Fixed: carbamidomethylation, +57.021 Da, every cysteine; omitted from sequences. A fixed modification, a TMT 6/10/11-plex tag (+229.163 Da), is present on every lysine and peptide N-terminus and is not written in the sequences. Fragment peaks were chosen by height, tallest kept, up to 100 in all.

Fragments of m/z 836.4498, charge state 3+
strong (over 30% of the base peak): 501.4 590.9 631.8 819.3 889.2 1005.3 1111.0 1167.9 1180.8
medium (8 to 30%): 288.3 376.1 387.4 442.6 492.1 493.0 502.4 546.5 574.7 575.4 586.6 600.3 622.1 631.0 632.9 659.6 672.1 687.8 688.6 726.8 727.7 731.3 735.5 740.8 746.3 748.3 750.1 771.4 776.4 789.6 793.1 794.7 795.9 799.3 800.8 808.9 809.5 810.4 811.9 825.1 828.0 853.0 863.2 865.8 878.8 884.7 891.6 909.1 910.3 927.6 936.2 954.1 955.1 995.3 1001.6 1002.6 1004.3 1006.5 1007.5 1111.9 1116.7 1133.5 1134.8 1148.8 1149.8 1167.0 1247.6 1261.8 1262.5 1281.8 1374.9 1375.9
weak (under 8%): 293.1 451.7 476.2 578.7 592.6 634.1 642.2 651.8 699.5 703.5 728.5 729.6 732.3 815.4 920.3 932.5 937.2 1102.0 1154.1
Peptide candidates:
1. LDQTQSVFLIQNCMVNVIR (high)
PTMs: only the fixed ones; Elemental formula: C106[13C]4H184N29[15N]O32S2; Error: +1.5 ppm; Share of listed intensity explained: 37%; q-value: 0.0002; Protein match: Nuclear pore complex protein (PAPYR_4394, A0ABQ8UPK1); Location: 77-95; Order not fixed by the main ion series: L1-Q5, F8-L9
Annotation:
288.3  y2
387.4  y3
451.7  b6 2+
501.4  y4
502.4  y4 13C
600.3  y5
631.8  b9 2+
687.8  b10 2+
731.3  y6
732.3  y6 13C
808.9  b12 2+
815.4  b5
889.2  b13 2+
891.6  y7
1001.6  b7
1004.3  b15 2+
1005.3  y8
1111.0  b17 2+
1133.5  y9
1167.0  b18 2+
1261.8  b9
1374.9  b10
1375.9  b10 13C

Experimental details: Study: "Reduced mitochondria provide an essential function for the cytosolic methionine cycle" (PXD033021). The sample was taken from Paratrimastix pyriformis. Conditions of this sample: material: cells; tmt channels: differential centrifugation subcellular fractions (LOPIT). The digestion used trypsin. How were the spectra acquired? On Orbitrap Fusion, using CID. Fragment tolerance: 0.5 m/z.